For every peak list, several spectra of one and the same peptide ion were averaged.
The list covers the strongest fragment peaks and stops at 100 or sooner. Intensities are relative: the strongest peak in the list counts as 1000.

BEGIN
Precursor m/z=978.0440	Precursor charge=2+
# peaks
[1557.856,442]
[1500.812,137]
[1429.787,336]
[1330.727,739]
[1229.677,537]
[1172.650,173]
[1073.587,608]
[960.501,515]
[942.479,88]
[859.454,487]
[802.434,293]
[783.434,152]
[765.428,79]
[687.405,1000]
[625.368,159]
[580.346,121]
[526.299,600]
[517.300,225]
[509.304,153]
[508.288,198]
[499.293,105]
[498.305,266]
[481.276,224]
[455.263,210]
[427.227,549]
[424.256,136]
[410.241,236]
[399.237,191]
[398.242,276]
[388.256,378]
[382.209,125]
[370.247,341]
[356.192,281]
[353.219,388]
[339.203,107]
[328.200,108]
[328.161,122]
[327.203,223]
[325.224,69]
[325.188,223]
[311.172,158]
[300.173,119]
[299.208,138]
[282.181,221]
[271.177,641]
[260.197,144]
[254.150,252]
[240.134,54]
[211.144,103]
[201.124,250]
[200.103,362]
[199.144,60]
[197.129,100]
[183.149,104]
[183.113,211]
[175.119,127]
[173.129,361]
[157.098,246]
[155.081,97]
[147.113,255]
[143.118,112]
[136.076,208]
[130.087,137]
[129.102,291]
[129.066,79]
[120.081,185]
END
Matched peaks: 147.113 -> y1, 260.197 -> y2, 388.256 -> y4, 517.300 -> y5, 687.405 -> y7, 802.434 -> y8, 859.454 -> y9, 960.501 -> y10, 1073.587 -> y11, 1172.650 -> y12, 1229.677 -> y13, 1330.727 -> y14, 1429.787 -> y15, 1557.856 -> y17, 157.098 -> b2, 398.242 -> b5, 455.263 -> b6, 526.299 -> b7, 625.368 -> b8, 783.434 -> b10, 130.087 -> y1-NH3, 370.247 -> y4-H2O, 499.293 -> y5-H2O, 508.288 -> b7-H2O, 765.428 -> b10-H2O, 129.102 -> a2, 498.305 -> a7, 129.066 -> internal GA, 173.129 -> internal VT-CO, 183.113 -> internal VT-H2O, 200.103 -> internal GAA, 201.124 -> internal VT, 327.203 -> internal VGAV
Rank 1: VGAAVGAVTGVLTGN[Deamidated]GLEGAIK (0.99)
Molecular formula: C85H147N23O29 | Cleavages seen: 16 of 21 | Protein match: UPF0757 protein YmgG (ymgG, Q7DFV3) | Stretches of unproven order: V1-G2, A3-V5, G16-L17, G19-A20

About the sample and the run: The origin of the sample is Escherichia coli. Note that fragmentation was by HCD.